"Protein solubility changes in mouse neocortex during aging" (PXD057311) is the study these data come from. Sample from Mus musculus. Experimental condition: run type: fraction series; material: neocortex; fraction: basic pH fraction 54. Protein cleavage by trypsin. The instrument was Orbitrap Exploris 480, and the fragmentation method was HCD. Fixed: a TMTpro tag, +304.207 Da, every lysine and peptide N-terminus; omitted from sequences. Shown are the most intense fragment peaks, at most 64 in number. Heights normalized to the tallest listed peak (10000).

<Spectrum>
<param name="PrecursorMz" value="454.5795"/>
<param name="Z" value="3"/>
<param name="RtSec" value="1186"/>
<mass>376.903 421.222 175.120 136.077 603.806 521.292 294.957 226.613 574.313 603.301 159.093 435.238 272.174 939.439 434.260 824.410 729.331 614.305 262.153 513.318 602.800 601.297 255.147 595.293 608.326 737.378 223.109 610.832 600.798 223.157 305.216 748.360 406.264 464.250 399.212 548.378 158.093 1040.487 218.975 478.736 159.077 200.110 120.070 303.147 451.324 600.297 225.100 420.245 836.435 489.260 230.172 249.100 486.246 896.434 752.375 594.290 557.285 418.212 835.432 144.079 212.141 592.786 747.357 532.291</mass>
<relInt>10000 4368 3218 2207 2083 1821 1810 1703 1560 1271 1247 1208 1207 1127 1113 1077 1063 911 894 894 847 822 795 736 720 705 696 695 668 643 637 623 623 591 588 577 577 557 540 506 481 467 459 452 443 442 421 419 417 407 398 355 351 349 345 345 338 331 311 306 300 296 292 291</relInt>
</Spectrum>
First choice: TDSYRYPR [99%]
Modifications: only the fixed ones
Chemical formula: C54[13C]7H93N15[15N]2O18
Monoisotopic mass: 1360.7060 Da
Precursor error: +7.8 ppm
Intensity explained: 37%
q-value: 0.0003
Organism: Mus musculus
Observed mass: 1360.717 Da
Fragment annotation: 136.077 imm(Y) | 158.093 y1-NH3 | 175.120 y1 | 255.147 y2-NH3 | 272.174 y2 | 305.216 intact tag | 406.264 b1 | 418.212 y3-NH3 | 421.222 y6++ | 435.238 y3 | 464.250 b5++ | 478.736 y7++ | 521.292 b2 | 574.313 y4-NH3 | 608.326 b3 | 737.378 y5-NH3 | 824.410 y6-NH3 | 939.439 y7-NH3